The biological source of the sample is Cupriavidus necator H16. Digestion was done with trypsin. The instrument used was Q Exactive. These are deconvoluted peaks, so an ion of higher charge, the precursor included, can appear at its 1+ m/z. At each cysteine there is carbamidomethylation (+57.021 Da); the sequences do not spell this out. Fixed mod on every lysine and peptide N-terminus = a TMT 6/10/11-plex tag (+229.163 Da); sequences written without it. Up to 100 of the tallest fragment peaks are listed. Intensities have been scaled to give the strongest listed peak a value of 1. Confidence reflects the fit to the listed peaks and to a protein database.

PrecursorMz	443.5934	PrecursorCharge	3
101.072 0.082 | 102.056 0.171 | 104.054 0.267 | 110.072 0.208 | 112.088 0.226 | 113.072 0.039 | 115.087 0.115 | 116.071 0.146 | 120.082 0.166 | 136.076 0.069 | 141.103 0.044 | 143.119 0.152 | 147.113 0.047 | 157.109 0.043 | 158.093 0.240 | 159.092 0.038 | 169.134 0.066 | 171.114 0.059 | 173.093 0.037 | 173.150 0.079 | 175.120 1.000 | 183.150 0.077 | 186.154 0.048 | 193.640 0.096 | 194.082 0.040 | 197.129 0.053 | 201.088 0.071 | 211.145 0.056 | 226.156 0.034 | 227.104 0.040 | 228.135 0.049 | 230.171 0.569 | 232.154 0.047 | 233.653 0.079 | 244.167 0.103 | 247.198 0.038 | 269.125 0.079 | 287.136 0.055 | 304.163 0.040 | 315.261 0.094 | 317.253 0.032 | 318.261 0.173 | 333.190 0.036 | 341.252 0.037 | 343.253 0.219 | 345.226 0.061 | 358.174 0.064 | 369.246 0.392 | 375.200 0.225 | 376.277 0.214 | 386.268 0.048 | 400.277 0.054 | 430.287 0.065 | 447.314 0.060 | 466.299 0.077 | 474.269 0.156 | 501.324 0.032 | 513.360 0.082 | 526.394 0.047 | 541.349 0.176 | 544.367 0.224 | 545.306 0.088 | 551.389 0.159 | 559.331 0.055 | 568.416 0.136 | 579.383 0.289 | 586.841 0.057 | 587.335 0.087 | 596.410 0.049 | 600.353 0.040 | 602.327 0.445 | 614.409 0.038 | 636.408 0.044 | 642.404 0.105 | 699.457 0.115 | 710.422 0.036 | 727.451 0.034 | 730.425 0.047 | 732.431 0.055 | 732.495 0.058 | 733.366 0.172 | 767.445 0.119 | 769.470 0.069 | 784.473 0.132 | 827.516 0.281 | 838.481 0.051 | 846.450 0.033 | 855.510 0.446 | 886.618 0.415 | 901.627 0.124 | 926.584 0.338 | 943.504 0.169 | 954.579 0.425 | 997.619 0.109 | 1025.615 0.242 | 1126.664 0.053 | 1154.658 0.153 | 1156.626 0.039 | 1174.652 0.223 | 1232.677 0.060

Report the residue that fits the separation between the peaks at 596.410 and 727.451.
With a residue mass of 131.040, methionine (M) matches the gap of 131.041.

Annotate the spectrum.
y1 +R: 175.120
y2 +E: 304.163
y3 +A: 375.200
y4 +V: 474.269
y5 +A: 545.306
y6 +G: 602.327
y7 +M: 733.366
y8 +L: 846.450
y9 +P: 943.504
b1 +R: 386.268
b1^2+: 193.640
b3 +PL: 596.410
b4 +M: 727.451
b5 +G: 784.473
b6 +A: 855.510
b7 +V: 954.579
b8 +A: 1025.615
b9 +E: 1154.658
y1-18: 157.109
y1-17: 158.093
y2-17: 287.136
y3-17: 358.174
b2-17: 466.299
b2-17^2+: 233.653
b3-17: 579.383
b4-17: 710.422
b5-17: 767.445
b6-17: 838.481
a3: 568.416
a4: 699.457
a6: 827.516
a7: 926.584
a8: 997.619
a9: 1126.664
internal AV-28: 143.119
internal AV: 171.114
internal AE-28: 173.093
internal PL-28: 183.150
internal AE: 201.088
internal PL: 211.145
internal GAV: 228.135
imm(E): 102.056
imm(M): 104.054
imm(R-17): 112.088
cleaved tag: 230.171

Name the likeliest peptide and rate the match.
1. RPLMGAVAER	firm

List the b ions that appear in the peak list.
b1, b3, b4, b5, b6, b7, b8 and b9.